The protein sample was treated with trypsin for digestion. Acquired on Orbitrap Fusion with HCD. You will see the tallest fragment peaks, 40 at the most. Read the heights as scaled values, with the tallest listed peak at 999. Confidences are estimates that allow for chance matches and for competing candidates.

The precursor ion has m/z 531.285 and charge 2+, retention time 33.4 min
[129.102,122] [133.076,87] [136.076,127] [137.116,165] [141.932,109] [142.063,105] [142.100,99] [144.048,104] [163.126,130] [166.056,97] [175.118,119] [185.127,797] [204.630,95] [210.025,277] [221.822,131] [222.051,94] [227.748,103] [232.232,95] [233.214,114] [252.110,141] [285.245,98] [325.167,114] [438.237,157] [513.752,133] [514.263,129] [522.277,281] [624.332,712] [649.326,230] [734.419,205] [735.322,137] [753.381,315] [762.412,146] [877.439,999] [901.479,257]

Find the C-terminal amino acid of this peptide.
Residue: arginine (R).

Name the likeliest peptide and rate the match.
AAR[+10.0083]EPNIDR[+10.0083]
ID confidence: 0.98

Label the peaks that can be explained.
y1: 185.127
y5: 624.332
y6: 753.381
b4: 438.237
b6: 649.326
b6^2: 325.167
b7: 762.412
b8: 877.439
y7-H2O: 901.479
a7: 734.419
prec-H2O^2: 522.277

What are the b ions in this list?
b4, b6, b7 and b8.

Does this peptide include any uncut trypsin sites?
No missed cleavages.

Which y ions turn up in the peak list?
y1, y5 and y6.